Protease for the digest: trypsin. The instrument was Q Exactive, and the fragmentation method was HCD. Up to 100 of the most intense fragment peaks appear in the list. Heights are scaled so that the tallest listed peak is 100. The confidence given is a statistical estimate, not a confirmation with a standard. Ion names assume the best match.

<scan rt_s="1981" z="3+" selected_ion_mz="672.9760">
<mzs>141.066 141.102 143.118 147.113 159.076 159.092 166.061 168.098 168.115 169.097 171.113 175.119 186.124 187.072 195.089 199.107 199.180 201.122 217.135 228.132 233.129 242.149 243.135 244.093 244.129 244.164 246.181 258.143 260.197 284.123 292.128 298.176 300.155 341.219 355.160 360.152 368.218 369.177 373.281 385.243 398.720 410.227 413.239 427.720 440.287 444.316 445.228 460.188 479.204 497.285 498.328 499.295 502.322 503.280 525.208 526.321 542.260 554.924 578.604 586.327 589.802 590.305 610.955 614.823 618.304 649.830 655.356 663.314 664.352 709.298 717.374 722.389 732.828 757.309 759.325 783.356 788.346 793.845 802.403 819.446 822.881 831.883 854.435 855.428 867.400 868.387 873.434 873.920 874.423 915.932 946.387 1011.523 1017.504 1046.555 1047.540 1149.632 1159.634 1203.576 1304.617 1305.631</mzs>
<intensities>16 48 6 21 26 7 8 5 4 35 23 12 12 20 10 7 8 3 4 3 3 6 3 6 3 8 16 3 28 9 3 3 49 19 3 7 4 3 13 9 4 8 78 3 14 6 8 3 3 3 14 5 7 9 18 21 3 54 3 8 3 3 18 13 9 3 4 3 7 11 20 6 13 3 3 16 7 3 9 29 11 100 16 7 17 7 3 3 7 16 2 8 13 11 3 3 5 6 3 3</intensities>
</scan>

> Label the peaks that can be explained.
147.113 = y1, 159.076 = a2, 159.092 = immonium W, 187.072 = b2, 246.181 = y2, 284.123 = b3, 355.160 = b4, 427.720 = y7^2+, 460.188 = internal PTC(+57.02)T, 503.280 = y4, 578.604 = y14^3+, 610.955 = y15^3+, 618.304 = y5, 717.374 = y6, 732.828 = y11^2+, 783.356 = y12^2+, 822.881 = y13-H2O^2+, 831.883 = y13^2+, 854.435 = y7, 867.400 = y14^2+, 915.932 = y15^2+, 1017.504 = y8, 1203.576 = y9, 1304.617 = y10, 1305.631 = y10 M+1

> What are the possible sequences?
* GEPAPTC(+57.02)TWYHVDQEVK (very high, 99%)